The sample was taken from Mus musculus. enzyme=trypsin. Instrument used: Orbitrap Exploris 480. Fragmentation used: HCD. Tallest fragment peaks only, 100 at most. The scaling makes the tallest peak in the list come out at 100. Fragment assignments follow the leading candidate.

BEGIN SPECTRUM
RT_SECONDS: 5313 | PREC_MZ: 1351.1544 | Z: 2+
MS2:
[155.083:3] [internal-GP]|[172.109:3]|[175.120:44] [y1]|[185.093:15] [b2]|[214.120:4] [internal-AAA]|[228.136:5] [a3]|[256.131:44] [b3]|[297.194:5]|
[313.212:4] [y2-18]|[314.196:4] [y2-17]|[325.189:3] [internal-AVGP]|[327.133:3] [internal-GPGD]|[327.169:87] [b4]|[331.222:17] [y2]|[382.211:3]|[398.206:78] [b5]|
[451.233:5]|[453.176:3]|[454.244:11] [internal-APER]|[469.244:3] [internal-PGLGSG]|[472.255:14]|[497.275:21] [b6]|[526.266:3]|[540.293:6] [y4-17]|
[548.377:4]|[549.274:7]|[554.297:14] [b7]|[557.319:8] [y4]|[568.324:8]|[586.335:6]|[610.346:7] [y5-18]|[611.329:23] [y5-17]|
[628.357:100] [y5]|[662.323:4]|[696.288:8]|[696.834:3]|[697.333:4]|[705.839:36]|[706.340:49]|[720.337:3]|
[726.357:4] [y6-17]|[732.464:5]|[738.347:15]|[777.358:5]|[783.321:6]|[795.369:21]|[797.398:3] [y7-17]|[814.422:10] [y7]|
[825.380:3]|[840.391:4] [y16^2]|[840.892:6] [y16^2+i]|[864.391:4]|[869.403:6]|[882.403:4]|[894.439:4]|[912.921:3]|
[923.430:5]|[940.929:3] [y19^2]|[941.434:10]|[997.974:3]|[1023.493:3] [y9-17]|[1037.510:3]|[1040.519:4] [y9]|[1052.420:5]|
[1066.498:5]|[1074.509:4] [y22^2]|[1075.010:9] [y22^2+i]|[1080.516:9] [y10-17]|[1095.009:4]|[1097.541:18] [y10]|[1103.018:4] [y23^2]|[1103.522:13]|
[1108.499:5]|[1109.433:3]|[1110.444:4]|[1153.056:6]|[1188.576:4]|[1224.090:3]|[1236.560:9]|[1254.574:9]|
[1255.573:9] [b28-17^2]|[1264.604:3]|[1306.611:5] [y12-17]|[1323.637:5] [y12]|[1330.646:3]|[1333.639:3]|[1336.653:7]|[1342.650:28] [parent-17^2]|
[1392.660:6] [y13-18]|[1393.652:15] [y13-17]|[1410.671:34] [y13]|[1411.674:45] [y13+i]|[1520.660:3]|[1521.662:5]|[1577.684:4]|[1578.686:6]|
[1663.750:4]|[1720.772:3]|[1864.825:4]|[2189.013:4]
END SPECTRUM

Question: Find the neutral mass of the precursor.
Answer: Result 2700.294 Da; calc: (m/z − 1.00728) × 2.

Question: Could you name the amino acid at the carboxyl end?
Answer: That is arginine (R).

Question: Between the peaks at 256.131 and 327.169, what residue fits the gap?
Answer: They sit 71.038 apart, and that matches alanine (A) (residue mass 71.037).

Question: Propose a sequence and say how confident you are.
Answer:
- (ac)-AAAAAVGPGLGSGPGDSPEGPEADAPERR [0.99]

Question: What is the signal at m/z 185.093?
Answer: The ion at m/z 185.093 is b2, corresponding to the first 2 residues (AA), charge 1+.

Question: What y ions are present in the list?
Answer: y1, y2, y4, y5, y7, y9, y10, y12, y13, y16, y19, y22 and y23.

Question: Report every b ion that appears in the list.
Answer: b2, b3, b4, b5, b6 and b7.